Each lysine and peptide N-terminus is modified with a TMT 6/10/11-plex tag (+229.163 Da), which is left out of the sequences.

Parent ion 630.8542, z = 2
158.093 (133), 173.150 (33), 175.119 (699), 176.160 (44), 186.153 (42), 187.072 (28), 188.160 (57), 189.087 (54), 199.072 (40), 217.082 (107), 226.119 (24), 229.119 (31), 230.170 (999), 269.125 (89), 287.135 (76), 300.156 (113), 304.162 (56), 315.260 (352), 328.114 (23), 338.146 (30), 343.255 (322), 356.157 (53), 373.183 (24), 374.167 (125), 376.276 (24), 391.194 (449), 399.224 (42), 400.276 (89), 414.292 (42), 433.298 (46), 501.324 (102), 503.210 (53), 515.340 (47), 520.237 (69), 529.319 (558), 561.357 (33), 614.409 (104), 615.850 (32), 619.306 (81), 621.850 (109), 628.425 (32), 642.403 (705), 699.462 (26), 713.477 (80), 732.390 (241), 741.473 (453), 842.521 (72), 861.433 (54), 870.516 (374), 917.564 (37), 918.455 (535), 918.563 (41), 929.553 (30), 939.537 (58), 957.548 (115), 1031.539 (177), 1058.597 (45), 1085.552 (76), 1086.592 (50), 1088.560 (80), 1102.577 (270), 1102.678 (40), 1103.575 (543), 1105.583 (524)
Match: IGELVESER, 0.99
Modifications: only the fixed ones; Elemental formula: C51[13C]4H94N13[15N]O19; Calculated monoisotopic mass: 1259.6924 Da; Mass error: +1.1 ppm; Explained intensity: 76%; Order not fixed by the main ion series: none
Annotated peaks:
158.093,y_1-NH3
175.119,y_1
187.072,int. GE
189.087,int. ES-CO
199.072,int. ES-H2O
217.082,int. ES
229.119,int. VE
230.170,cleaved tag
287.135,y_2-NH3
300.156,int. GEL
304.162,y_2
315.260,a_1
343.255,b_1
373.183,y_3-H2O
374.167,y_3-NH3
391.194,y_3
399.224,int. GELV
400.276,b_2
501.324,a_3
503.210,y_4-NH3
520.237,y_4
529.319,b_3
614.409,a_4
619.306,y_5
621.850,parent-H2O 2+
642.403,b_4
713.477,a_5
732.390,y_6
741.473,b_5
842.521,a_6
861.433,y_7
870.516,b_6
918.455,y_8
929.553,a_7
939.537,b_7-H2O
957.548,b_7
1058.597,a_8
1086.592,b_8

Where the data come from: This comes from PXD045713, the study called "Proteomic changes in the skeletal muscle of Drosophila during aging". Organism of origin: Drosophila melanogaster. Recorded for this sample: run type: fraction series; strain: w1118; material: thorax (skeletal muscle), male; mixed conditions: age 1 week and 8 weeks; fraction: 10. Protein digestion was performed with trypsin. Measured on Orbitrap Fusion (HCD).